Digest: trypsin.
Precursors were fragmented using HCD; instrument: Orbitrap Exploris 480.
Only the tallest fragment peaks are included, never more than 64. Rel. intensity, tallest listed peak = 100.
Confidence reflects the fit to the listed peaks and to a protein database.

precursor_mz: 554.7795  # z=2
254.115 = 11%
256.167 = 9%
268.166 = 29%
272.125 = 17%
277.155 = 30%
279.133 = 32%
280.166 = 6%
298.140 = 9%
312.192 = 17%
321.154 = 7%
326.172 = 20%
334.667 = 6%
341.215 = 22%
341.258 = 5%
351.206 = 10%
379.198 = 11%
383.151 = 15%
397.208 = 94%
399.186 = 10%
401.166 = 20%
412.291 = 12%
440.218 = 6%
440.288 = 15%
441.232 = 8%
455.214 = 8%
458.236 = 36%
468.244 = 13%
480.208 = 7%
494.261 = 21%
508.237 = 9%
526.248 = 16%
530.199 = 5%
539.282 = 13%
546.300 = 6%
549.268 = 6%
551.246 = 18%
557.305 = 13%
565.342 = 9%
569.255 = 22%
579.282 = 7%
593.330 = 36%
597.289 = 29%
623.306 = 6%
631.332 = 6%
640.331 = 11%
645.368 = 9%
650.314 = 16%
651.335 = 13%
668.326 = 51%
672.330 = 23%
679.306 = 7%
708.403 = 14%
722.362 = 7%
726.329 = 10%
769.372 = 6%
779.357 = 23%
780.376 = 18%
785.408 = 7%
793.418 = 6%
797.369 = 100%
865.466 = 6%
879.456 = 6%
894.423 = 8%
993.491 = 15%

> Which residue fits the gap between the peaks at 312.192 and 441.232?
The residue mass of glutamate (E) is 129.043, which matches the gap of 129.040.

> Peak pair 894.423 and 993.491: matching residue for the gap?
That is a gap of 99.068, so it matches valine (V) (residue mass 99.068).

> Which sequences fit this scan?
EAAEPAVEPVP (very strong)

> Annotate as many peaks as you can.
b3-H2O = 254.115, int(PAV) = 268.166, b3 = 272.125, int(AEP) = 298.140, y3 = 312.192, int(VEP) = 326.172, b4-H2O = 383.151, int(EPAV) = 397.208, b4 = 401.166, y4 = 441.232, b5-H2O = 480.208, int(PAVEP) = 494.261, b6-H2O = 551.246, b6 = 569.255, y6-H2O = 593.330, a7 = 640.331, b7-H2O = 650.314, b7 = 668.326, a8 = 769.372, b8-H2O = 779.357, b8 = 797.369, b9 = 894.423, b10 = 993.491